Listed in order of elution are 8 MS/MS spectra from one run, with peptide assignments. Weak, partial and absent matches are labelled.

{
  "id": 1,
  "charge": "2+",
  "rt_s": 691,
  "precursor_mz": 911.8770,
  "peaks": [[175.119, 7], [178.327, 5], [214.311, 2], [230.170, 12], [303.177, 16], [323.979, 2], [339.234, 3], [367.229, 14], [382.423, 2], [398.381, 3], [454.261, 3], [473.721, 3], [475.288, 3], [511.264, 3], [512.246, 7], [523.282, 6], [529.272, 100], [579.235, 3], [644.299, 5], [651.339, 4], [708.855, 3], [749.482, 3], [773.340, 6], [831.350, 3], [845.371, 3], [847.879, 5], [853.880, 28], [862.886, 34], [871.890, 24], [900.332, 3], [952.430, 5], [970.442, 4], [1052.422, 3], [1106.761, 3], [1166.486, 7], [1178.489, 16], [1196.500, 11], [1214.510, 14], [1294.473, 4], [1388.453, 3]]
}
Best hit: [+229.1629]-HSS[+79.9663]QEGDEDPEQR (0.98)
Labelled peaks:
y(1): 175.12
y(2): 303.18
y(4): 529.27
y(5): 644.30
y(6): 773.34
b(1): 367.23
b(2): 454.26
b(9): 1294.47
y(4)-H2O: 511.26
y(4)-NH3: 512.25
b(3)-H3PO4: 523.28
b(4)-H3PO4: 651.34
b(7)-H3PO4: 952.43
b(9)-H3PO4: 1196.50
a(1): 339.23
precursor-H3PO4++: 862.89
intact tag: 230.17

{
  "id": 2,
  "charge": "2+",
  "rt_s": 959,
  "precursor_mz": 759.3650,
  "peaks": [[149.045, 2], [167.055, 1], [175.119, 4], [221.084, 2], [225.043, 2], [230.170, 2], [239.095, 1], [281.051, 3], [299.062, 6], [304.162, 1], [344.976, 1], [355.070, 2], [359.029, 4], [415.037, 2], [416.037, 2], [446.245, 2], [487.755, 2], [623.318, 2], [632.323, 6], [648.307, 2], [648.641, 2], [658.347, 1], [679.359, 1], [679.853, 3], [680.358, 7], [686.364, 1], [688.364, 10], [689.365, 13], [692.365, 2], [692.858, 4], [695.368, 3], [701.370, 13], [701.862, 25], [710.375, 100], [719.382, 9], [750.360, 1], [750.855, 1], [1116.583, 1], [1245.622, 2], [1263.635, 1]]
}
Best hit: [+229.1629]-SESRTSLGS[+79.9663]Q[+0.9840]R (0.60)
Labelled peaks:
y(1): 175.12
y(2): 304.16
b(2): 446.25
b(4): 689.37
y(9)-H3PO4++: 487.76
b(9)-H3PO4: 1116.58
b(10)-H3PO4: 1245.62
b(10)-H3PO4++: 623.32
precursor-H3PO4++: 710.38
precursor-H2O++: 750.36
precursor-NH3++: 750.86
intact tag: 230.17

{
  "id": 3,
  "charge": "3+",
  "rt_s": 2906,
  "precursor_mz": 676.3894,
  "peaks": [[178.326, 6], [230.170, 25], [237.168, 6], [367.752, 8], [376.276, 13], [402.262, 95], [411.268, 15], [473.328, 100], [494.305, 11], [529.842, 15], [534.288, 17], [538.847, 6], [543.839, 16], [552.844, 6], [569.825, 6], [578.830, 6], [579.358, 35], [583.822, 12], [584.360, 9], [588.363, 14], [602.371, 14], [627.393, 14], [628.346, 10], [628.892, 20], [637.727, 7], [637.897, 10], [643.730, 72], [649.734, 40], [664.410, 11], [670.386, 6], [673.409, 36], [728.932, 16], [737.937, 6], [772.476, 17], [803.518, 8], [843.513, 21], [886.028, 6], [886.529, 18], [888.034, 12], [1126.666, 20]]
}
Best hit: [+229.1629]-FK[+229.1629]SPS[+79.9663]VAVAQ[+0.9840]PK[+229.1629] (0.90)
Labelled peaks:
y(1): 376.28
y(2): 473.33
y(2)++: 237.17
y(3): 602.37
y(4): 673.41
y(5): 772.48
y(6): 843.51
b(2)++: 367.75
b(3)++: 411.27
b(7)++: 628.35
y(3)-H2O: 584.36
b(3)-H2O: 803.52
b(3)-H2O++: 402.26
b(5)-H3PO4++: 494.31
b(5)-H2O++: 534.29
b(6)-H3PO4++: 543.84
b(6)-H2O++: 583.82
b(7)-H3PO4++: 579.36
b(8)-H3PO4++: 628.89
b(9)-H3PO4++: 664.41
b(10)-H3PO4++: 728.93
precursor-H3PO4+++: 643.73
precursor-H2O+++: 670.39
intact tag: 230.17

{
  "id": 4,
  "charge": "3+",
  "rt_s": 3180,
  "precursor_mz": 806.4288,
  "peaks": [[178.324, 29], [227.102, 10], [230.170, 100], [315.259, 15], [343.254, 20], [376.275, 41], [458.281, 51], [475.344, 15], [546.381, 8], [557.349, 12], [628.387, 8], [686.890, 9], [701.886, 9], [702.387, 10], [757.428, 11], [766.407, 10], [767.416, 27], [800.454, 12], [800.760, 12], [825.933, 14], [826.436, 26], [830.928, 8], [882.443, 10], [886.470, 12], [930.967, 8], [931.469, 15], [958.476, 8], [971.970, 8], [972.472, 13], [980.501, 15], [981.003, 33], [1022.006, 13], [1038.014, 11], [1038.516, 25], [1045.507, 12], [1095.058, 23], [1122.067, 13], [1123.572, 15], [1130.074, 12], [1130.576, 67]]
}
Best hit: [+229.1629]-IDVAEEEK[+229.1629]YDM[+31.9898]EVK[+229.1629] (0.90)
Labelled peaks:
y(1): 376.28
y(2): 475.34
y(4): 767.42
y(5): 882.44
y(6): 1045.51
y(7)++: 701.89
y(8)++: 766.41
y(9)++: 830.93
y(11)++: 930.97
y(12)++: 980.50
y(13)++: 1038.01
b(1): 343.25
b(2): 458.28
b(3): 557.35
b(4): 628.39
b(5): 757.43
b(6): 886.47
b(8)++: 686.89
b(10)++: 825.93
b(12)++: 971.97
a(1): 315.26
precursor-NH3+++: 800.76
intact tag: 230.17
y(7)++ 13C: 702.39
b(10)++ 13C: 826.44
y(11)++ 13C: 931.47
b(12)++ 13C: 972.47
y(12)++ 13C: 981.00
y(13)++ 13C: 1038.52

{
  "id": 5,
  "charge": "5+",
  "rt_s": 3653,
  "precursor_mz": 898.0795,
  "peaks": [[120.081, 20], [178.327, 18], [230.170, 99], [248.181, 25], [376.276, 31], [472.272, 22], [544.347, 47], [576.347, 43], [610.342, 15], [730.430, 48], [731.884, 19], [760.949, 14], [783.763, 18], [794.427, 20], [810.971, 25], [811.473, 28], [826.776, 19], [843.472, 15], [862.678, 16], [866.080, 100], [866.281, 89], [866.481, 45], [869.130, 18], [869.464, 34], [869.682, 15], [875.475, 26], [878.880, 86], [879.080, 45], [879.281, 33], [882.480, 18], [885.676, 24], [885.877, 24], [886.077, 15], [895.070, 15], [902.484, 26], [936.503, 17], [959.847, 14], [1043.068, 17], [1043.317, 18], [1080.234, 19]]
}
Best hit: [+229.1629]-QNPS[+79.9663]PGARLSQDK[+229.1629]QSLAEEQVTAFVNK[+229.1629]PSM[+15.9949]SK[+229.1629] with an M+1 precursor (0.55)
Labelled peaks:
y(1): 376.28
y(3): 610.34
y(5): 794.43
y(6)++: 576.35
b(2): 472.27
y(5)-CH4SO: 730.43
y(6)-CH4SO++: 544.35
b(12)-H3PO4++: 731.88
Imm-F: 120.08
intact tag: 230.17

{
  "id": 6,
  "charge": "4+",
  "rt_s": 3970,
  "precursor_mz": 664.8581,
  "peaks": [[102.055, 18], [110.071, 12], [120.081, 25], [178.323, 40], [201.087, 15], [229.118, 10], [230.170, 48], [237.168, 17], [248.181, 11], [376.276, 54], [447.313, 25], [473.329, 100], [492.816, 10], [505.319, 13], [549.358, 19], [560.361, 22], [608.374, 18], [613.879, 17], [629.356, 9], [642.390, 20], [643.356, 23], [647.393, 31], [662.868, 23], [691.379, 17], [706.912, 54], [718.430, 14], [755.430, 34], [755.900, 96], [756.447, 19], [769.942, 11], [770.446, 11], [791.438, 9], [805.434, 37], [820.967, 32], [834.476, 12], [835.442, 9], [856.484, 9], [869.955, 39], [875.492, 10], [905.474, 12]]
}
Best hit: [+229.1629]-K[+229.1629]ASLGS[+79.9663]LEGEVEAEASSPK[+229.1629] (0.50) / [+229.1629]-K[+229.1629]AS[+79.9663]LGSLEGEVEAEASSPK[+229.1629] (0.50)
Too few site-determining ions to place the modification firmly.
Labelled peaks, taking the likeliest candidate:
y(1): 376.28
y(2): 473.33
y(2)++: 237.17
y(3): 560.36
y(4): 647.39
y(5): 718.43
b(8)++: 662.87
b(9)++: 691.38
b(10)++: 755.90
b(11)++: 805.43
b(12)++: 869.96
b(13)++: 905.47
b(6)-H3PO4++: 492.82
b(7)-H3PO4++: 549.36
b(8)-H3PO4++: 613.88
b(9)-H3PO4++: 642.39
b(10)-H3PO4++: 706.91
b(11)-H3PO4++: 756.45
b(12)-H3PO4++: 820.97
b(13)-H3PO4++: 856.48
EA internal: 201.09
EV internal: 229.12
Imm-E: 102.06
intact tag: 230.17

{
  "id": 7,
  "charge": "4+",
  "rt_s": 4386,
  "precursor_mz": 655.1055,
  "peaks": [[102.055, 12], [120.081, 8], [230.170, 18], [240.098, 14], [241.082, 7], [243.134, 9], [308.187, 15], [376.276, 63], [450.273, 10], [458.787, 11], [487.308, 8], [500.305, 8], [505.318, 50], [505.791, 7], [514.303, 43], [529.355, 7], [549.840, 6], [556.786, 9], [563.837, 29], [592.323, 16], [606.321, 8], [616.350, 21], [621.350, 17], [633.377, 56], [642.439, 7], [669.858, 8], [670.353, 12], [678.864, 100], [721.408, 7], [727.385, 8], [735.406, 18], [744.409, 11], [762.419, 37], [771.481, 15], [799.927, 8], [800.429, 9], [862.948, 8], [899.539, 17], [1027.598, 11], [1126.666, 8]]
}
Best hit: [+229.1629]-VK[+72.0211]LEQQVDDLEGSLEQEK[+229.1629] (0.60)
Labelled peaks:
y(1): 376.28
y(2): 505.32
y(3): 633.38
y(4): 762.42
b(2): 529.36
b(3): 642.44
b(4): 771.48
b(5): 899.54
b(5)++: 450.27
b(6): 1027.60
b(6)++: 514.30
b(7): 1126.67
b(7)++: 563.84
b(8)++: 621.35
b(9)++: 678.86
b(10)++: 735.41
b(11)++: 799.93
y(2)-H2O: 487.31
y(3)-NH3: 616.35
y(3)-H2O++: 308.19
y(4)-H2O: 744.41
b(6)-NH3++: 505.79
b(9)-H2O++: 669.86
b(9)-NH3++: 670.35
b(13)-H2O++: 862.95
LE internal: 243.13
Imm-E: 102.06
intact tag: 230.17
b(11)++ 13C: 800.43

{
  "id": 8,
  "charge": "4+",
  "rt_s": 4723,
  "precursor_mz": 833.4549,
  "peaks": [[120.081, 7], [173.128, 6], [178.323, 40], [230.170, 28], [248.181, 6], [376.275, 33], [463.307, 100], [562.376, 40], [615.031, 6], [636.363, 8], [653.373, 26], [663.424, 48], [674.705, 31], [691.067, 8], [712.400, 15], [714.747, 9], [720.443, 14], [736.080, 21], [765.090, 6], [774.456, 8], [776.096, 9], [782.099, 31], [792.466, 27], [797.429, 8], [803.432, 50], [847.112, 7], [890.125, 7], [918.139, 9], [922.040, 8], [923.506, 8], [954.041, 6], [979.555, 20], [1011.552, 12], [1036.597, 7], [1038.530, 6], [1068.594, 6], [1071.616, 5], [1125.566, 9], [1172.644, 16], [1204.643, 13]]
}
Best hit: [+229.1629]-EK[+229.1629]SELK[+229.1629]M[+15.9949]EIDDLASN[+0.9840]METVSK[+229.1629] (0.95)
Labelled peaks:
y(1): 376.28
y(2): 463.31
y(3): 562.38
y(4): 663.42
y(5): 792.47
y(6): 923.51
y(7): 1038.53
y(8): 1125.57
b(10)++: 954.04
b(10)+++: 636.36
b(11)++: 1011.55
b(11)+++: 674.71
b(12)+++: 712.40
b(13)+++: 736.08
b(14)+++: 765.09
b(15)++: 1204.64
b(15)+++: 803.43
b(16)+++: 847.11
b(17)+++: 890.13
y(5)-H2O: 774.46
intact tag: 230.17

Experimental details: Source species: Mus musculus. Recorded for this sample: strain: C57BL/6J; material: quadriceps muscle; extract: TiO2 phosphopeptide enrichment (acetyl-lysine flow-through); sex: male; mixed groups: young, aged, aged + Corylin, pooled reference. Enzymatic digestion was performed using trypsin. These spectra were measured on Orbitrap Fusion Lumos.